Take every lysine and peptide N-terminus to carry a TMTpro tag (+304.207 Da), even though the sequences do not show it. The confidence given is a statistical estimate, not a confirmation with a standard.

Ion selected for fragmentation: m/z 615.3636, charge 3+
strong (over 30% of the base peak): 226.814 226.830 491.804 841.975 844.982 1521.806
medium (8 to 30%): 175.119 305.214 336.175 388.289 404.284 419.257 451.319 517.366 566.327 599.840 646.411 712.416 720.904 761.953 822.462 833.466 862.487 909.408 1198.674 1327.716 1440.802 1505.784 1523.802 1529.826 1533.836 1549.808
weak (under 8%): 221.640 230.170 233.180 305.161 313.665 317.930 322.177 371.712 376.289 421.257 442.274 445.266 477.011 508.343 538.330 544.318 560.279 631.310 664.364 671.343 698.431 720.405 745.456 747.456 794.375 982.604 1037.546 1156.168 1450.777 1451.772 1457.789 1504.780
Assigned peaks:
175.119 → y1
305.161 → y2-NH3
305.214 → intact tag
376.289 → a1
404.284 → b1
421.257 → y3
491.804 → y5++
517.366 → b2
599.840 → y7++
646.411 → b3
664.364 → y8++
712.416 → b7++
720.904 → y9++
747.456 → b4
761.953 → b8++
862.487 → b5
982.604 → y5
1198.674 → y7
1327.716 → y8
1440.802 → y9
Interpretation: VIETDEKVFR
Certainty: almost certain
Competing matches: none found
Modified residues: only the fixed ones
Chemical formula: C71[13C]14H140N16[15N]4O24
Calculated mass: 1843.0700 Da
Mass error: -0.6 ppm
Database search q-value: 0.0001
Neutral mass: 1843.069 Da

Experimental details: Protease: trypsin. Acquisition was done on Orbitrap Fusion Lumos.